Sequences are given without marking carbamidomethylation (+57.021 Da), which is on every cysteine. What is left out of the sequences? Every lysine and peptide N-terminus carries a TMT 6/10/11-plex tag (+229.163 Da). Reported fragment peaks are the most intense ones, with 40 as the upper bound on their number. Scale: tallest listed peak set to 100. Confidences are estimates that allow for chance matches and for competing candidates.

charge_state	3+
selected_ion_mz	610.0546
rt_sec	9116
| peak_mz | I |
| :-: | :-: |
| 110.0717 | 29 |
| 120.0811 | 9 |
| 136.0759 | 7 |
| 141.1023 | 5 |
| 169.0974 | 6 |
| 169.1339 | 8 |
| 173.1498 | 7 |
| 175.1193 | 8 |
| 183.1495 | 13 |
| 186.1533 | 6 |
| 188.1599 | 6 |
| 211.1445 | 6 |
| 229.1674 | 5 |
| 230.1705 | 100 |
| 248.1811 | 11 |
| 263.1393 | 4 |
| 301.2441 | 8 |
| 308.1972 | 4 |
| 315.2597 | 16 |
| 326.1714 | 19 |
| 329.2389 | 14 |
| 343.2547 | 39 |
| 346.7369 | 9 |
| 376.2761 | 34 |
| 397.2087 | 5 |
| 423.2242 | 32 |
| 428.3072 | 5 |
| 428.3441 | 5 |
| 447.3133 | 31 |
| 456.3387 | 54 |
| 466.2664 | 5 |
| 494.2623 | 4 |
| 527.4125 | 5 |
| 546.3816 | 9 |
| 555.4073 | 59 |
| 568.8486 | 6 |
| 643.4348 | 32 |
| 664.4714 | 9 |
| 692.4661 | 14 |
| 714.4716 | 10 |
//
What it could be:
#1 IIVHPPLDAPVAK (0.99)
Formula: C81[13C]8H148N18[15N]2O20; Calculated mass: 1827.1388 Da; Matched intensity: 84%; Bond coverage: 9 of 12; From protein: Phospholipid/glycerol acyltransferase domain-containing protein (EMIHUDRAFT_450766, R1E6C8); Protein positions: 299-311; Protein's organism: Emiliania huxleyi; Measured neutral mass: 1827.142 Da; Order taken from the database: P5-D8
Peak annotations: imm. H 110.07; AP-CO internal 141.10; AP internal 169.10; PL-CO internal 183.15; PL internal 211.14; tag ion 230.17; PPL internal 308.20; a1+ 315.26; PLD internal 326.17; b1+ 343.25; b4++ 346.74; y1+ 376.28; PLDA internal 397.21; PPLD internal 423.22; a2+ 428.34; y2+ 447.31; b2+ 456.34; PPLDA internal 494.26; a3+ 527.41; y3+ 546.38; b3+ 555.41; y9++ 568.85; y4+ 643.43; a4+ 664.47; b4+ 692.47; y5+ 714.47

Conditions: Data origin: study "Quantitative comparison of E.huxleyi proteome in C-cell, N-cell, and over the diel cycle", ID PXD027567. The sample derives from Emiliania huxleyi. The protease used was trypsin. Measured on Q Exactive HF (HCD).